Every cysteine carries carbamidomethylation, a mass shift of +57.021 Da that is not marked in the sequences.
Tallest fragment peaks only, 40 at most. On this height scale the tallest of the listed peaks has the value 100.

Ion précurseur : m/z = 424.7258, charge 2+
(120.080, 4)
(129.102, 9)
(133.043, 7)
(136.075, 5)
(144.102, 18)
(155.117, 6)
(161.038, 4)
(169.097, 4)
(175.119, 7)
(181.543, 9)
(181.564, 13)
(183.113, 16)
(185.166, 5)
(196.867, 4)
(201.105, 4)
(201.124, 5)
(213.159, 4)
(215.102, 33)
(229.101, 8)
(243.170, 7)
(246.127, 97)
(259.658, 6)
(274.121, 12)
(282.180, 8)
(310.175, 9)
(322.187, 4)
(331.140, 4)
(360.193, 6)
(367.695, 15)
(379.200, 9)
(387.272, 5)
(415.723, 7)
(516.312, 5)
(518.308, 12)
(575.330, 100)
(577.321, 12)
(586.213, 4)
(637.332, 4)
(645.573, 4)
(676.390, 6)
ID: CIGPVFR (0.75); something unlisted (0.25)
Neutral mass: 847.437 Da
Peak annotations:
120.080 → immonium F
133.043 → a1
175.119 → y1
246.127 → a2
259.658 → y4 2+
274.121 → b2
322.187 → y2
331.140 → b3
415.723 → prec-H2O 2+
518.308 → y4
575.330 → y5

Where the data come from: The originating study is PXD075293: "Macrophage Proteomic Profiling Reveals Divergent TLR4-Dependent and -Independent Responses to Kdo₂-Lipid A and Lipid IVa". Taxonomy: Mus musculus. Conditions of this sample: strain: immortalized bone-marrow-derived macrophages (iBMDM); material: cells; genotype: AOAH knockout; treatment: Pam3CSK4 priming then transfected Kdo2-lipid A (double stimulation); time: 6 h priming then 24 h transfection. Protease: trypsin. Note that the data were acquired on LTQ Orbitrap Elite with HCD fragmentation.